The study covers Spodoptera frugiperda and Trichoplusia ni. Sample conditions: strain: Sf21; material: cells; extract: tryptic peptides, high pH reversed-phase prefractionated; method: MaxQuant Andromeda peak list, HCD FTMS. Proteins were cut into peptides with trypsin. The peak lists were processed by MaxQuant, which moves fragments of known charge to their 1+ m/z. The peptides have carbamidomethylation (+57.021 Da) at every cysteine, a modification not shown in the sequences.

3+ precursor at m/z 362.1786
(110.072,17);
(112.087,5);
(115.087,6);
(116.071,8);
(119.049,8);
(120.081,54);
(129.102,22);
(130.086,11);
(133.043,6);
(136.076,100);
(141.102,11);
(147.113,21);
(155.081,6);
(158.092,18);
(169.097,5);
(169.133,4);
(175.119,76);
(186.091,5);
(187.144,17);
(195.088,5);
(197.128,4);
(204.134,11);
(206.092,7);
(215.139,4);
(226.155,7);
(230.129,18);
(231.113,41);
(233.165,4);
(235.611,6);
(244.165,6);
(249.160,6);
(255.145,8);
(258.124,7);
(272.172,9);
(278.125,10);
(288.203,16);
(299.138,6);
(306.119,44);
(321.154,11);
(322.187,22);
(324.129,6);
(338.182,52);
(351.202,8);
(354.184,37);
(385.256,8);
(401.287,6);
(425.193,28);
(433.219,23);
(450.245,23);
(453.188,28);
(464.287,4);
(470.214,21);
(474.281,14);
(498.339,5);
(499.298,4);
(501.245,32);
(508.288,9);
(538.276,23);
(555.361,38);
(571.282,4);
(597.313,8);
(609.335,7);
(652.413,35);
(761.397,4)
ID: EGHFIYYR, probability 0.95
Modified residues: none
Molecular formula: C52H69N13O13
Monoisotopic mass: 1083.5138 Da
Mass error: +0.2 ppm
Intensity explained: 42%
Bond coverage: 4 of 7
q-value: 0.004
Order taken from the database: E1-H3, F4-I5
Peak annotations:
mz,ion
175.119,y1
338.182,y2
501.245,y3
761.397,y5
324.129,b3
158.092,y1-NH3
321.154,y2-NH3
306.119,b3-H2O
453.188,b4-H2O
195.088,GH internal
110.072,H immonium
112.087,R-NH3 immonium
120.081,F immonium
136.076,Y immonium